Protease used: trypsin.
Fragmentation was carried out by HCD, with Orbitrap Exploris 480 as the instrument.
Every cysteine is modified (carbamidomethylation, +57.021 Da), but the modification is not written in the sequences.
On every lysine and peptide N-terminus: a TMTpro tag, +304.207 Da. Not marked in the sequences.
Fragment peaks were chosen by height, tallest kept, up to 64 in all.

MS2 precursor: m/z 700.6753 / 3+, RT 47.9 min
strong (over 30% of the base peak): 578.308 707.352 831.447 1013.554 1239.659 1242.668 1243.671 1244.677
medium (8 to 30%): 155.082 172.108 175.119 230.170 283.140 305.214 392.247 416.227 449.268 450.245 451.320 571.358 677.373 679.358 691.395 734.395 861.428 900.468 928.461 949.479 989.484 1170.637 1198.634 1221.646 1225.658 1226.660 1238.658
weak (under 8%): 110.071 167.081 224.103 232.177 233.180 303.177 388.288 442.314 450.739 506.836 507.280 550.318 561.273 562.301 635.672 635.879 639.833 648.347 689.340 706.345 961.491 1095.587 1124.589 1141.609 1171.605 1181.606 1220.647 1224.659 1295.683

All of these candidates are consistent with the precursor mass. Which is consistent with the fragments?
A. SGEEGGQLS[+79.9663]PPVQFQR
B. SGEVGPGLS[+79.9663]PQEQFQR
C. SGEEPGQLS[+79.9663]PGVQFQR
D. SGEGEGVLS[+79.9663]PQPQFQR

It is C, SGEEPGQLS[+79.9663]PGVQFQR.

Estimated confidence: 0.99
What each peak is:
175.119,y1
303.177,y2
450.245,y3
677.373,y5
734.395,y6
831.447,y7
416.227,y7²⁺
392.247,b1
449.268,b2
578.308,b3
707.352,b4
861.428,b6
989.484,b7
561.273,y4-NH3
900.468,y8-H3PO4
450.739,y8-H3PO4²⁺
1013.554,y9-H3PO4
507.280,y9-H3PO4²⁺
1141.609,y10-H3PO4
1198.634,y11-H3PO4
1295.683,y12-H3PO4
648.347,y12-H3PO4²⁺
689.340,b4-H2O
550.318,a3
679.358,a4
961.491,a7
155.082,internal-PG
283.140,internal-PGQ
305.214,tag ion